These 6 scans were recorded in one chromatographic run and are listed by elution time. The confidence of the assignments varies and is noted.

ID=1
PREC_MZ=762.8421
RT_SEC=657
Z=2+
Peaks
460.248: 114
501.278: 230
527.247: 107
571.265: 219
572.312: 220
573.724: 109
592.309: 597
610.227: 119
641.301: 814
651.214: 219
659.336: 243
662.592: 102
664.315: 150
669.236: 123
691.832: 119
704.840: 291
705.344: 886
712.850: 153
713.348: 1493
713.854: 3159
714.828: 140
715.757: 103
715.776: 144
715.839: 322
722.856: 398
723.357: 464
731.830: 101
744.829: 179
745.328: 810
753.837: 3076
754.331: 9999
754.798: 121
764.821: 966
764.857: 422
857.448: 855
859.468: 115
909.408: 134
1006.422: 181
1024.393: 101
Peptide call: QDTRS(+79.97)PTSAPTQR - 85% or QDT(+79.97)RSPTSAPTQR - 5%
The doubt is over which residue is modified.
PTMs: phosphorylation on S5; Residues whose order the peaks leave open: Q1-D2, T3-S5, P6-T7, P10-R13
Peak identities (first sequence): 501.278: y4, 572.312: y5, 592.309: y11-98(2+), 641.301: y11(2+), 651.214: b5-17, 659.336: y6, 713.854: precursor-98(2+), 753.837: precursor-18(2+), 754.331: precursor-17(2+), 857.448: y8, 1006.422: y9-18, 1024.393: b9

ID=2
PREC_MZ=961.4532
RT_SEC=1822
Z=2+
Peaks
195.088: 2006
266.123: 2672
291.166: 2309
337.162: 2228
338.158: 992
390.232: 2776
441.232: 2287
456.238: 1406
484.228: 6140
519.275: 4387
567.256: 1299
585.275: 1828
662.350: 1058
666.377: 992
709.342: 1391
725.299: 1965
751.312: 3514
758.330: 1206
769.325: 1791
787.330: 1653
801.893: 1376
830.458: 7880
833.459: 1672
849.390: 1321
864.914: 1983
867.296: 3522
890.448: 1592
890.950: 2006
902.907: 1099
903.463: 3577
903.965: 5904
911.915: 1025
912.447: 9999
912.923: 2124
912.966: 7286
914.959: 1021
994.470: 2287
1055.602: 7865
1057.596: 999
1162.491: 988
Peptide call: GHAAFTS(+79.97)DPKPTIEVSGK - 95%
PTMs: phosphorylation on S7; Residues whose order the peaks leave open: G1-H2, S7-D8, P9-K10, P11-I13, S16-K18
Peak identities: 195.088: b2, 266.123: b3, 291.166: y3, 337.162: b4, 390.232: y4, 441.232: internal PTIE, 484.228: b5, 519.275: y5, 585.275: b6, 666.377: internal PKPTIE, 758.330: b14-17(2+), 769.325: b8-98, 830.458: y8, 867.296: b8, 994.470: b10-98, 1055.602: y10

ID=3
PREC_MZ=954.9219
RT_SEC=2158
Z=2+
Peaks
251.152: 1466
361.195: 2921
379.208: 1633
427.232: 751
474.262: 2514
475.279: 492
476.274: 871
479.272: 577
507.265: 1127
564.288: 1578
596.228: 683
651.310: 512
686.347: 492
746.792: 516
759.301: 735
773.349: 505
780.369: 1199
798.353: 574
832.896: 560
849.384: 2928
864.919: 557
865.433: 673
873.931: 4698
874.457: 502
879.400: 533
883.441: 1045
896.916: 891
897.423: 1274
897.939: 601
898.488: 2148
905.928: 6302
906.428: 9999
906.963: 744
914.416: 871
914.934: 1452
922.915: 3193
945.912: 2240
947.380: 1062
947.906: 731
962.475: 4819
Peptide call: HLQQGSES(+79.97)PM(+15.99)MIGELR - 55% or HLQQGSES(+79.97)PMM(+15.99)IGELR - 45%
The doubt is over which residue is modified.
Peak identities (first sequence): 251.152: b2, 361.195: b3-18, 379.208: b3, 427.232: internal LQQG, 474.262: y4, 479.272: a4, 507.265: b4, 564.288: b5, 596.228: b10(2+), 651.310: b6, 746.792: b13(2+), 780.369: b7, 849.384: b8-98, 865.433: y7, 905.928: precursor-98(2+), 906.428: precursor-98(2+) isotope, 922.915: precursor-64(2+), 945.912: precursor-18(2+), 947.380: b8, 962.475: y8

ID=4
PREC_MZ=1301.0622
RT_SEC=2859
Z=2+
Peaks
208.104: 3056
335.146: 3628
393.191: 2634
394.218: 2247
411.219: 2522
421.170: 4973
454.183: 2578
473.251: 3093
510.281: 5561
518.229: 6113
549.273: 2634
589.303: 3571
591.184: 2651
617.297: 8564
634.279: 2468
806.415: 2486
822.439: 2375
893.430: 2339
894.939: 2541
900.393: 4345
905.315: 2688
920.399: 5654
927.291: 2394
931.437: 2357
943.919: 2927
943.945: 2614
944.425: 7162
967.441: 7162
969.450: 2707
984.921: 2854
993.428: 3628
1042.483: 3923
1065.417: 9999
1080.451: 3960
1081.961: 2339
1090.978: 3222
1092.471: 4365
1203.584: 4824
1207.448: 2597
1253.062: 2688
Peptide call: SM(+15.99)VSPVPSPTGTIS(+79.97)VPNSC(+57.02)PAS(+79.97)PR - 25% or SM(+15.99)VSPVPS(+79.97)PTGTISVPNSC(+57.02)PAS(+79.97)PR - 10% or SM(+15.99)VSPVPSPTGTIS(+79.97)VPNS(+79.97)C(+57.02)PASPR - 10% or SM(+15.99)VSPVPSPTGT(+79.97)ISVPNSC(+57.02)PAS(+79.97)PR - 10% or something unlisted - 45%
The doubt is over which residue is modified.
Peak identities (first sequence): 518.229: b5, 589.303: a6, 617.297: b6, 943.919: y18-98(2+), 967.441: y9-98, 1065.417: y9, 1090.978: y20(2+)

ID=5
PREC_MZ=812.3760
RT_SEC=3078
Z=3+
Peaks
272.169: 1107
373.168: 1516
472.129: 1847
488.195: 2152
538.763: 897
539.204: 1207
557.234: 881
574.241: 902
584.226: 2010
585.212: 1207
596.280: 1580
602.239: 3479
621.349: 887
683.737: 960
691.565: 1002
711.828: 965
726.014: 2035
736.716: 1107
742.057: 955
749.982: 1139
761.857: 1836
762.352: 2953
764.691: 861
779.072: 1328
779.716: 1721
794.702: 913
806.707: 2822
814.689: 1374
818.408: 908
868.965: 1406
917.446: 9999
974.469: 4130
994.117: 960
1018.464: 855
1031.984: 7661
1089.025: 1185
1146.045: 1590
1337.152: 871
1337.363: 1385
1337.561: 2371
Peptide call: GSDIDNPTLTVMDISPPSRS(+79.97)PR - 50% or GSDIDNPTLTVMDIS(+79.97)PPSRSPR - 25% or GSDIDNPTLTVMDISPPS(+79.97)RSPR - 10%
The doubt is over which residue is modified.
Peak identities (first sequence): 272.169: y2, 373.168: b4, 488.195: b5, 538.763: y9(2+), 574.241: a6, 584.226: b6-18, 585.212: b6-17, 596.280: y10(2+), 602.239: b6, 726.014: y19(3+), 761.857: y13(2+), 762.352: y13(2+) isotope, 779.716: precursor-98(3+), 806.707: precursor-17(3+), 818.408: y14(2+), 917.446: y16(2+), 974.469: y17(2+), 1031.984: y18(2+), 1146.045: y20(2+)

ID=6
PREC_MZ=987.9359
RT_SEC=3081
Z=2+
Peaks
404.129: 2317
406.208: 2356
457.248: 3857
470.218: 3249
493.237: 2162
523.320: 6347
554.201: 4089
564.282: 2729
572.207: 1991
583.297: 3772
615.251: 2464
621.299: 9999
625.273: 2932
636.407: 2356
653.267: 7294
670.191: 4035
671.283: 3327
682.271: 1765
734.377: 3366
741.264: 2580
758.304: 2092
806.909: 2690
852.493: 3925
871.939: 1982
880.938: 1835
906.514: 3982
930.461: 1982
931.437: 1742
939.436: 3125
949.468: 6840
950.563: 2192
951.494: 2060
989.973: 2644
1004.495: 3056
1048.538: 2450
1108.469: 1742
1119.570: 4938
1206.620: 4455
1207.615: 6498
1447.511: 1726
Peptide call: SC(+57.02)SS(+79.97)PAVSAVSQLPLS(+79.97)PK - 40% or S(+79.97)C(+57.02)SSPAVSAVSQLPLS(+79.97)PK - 35% or SC(+57.02)S(+79.97)SPAVSAVSQLPLS(+79.97)PK - 20%
The doubt is over which residue is modified.
Peak identities (first sequence): 404.129: b4-98, 523.320: y5-98, 572.207: b6-98, 621.299: y5, 636.407: y6-98, 670.191: b6, 671.283: b7-98, 734.377: y6, 758.304: b8-98, 949.468: y8, 950.563: y9-98, 1048.538: y9, 1119.570: y10, 1206.620: y11, 1207.615: y11 isotope

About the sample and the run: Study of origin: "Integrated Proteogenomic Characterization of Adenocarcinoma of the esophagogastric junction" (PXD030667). Organism: Homo sapiens. Tissue ground in liquid nitrogen, Triton X-100 lysis, TCA precipitation, trypsin digestion; IMAC phosphopeptide enrichment for phosphoproteome; nanoElute nanoLC on 25 cm C18 column, timsTOF Pro in PASEF mode. Protease: trypsin.